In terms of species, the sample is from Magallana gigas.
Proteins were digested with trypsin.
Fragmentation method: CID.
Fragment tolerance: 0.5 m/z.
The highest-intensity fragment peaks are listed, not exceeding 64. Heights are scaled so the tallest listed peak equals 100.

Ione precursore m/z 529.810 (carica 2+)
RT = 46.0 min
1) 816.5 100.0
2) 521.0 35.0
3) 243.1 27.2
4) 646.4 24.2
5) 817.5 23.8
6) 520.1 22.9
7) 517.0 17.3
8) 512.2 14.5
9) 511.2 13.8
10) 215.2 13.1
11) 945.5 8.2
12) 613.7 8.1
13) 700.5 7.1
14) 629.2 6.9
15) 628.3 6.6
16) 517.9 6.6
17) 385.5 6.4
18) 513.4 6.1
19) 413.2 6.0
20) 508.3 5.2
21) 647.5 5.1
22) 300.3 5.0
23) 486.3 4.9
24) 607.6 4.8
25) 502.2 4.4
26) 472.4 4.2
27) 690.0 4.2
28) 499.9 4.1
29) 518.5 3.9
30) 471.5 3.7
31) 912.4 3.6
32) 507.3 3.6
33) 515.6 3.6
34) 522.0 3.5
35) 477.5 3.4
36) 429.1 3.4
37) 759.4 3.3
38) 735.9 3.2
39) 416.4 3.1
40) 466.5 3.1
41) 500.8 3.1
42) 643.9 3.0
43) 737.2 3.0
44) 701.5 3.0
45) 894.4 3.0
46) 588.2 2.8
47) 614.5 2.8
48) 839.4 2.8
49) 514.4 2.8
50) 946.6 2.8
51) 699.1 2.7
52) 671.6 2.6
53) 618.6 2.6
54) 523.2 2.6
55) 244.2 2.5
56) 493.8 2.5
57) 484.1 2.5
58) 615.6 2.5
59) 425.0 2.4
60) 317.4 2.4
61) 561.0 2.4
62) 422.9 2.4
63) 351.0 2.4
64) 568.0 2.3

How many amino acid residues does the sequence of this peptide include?
Residues: 10.

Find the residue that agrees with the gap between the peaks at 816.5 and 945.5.
The gap equals 129.0 and corresponds to glutamate (E), which has a residue mass of 129.0.

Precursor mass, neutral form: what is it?
Mass (neutral) 1057.605 Da, computed as (m/z − 1.00728) × 2.

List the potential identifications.
IEGIDTIAVK - near certain

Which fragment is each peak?
ion	m/z
y6+	646.4
y7+	759.4
y8+	816.5
y9+	945.5
b2+	243.1
b4+	413.2
b6+	629.2
y6-H2O+	628.3
b5-NH3+	511.2
b9-H2O+	894.4
a2+	215.2
p-H2O++	521.0
y6+ M+1	647.5
y8+ M+1	817.5
y9+ M+1	946.6

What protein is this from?
AAA+ ATPase domain-containing protein (A0A8W8J9Y7), residues 539 to 548 (not unique: other genes encoding it, 1).

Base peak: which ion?
The m/z 816.5 peak is y8+, meaning the last 8 residues (GIDTIAVK), charge 1+.

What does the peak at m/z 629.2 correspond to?
The identity of the m/z 629.2 peak is b6+: the first 6 residues (IEGIDT), charge 1+.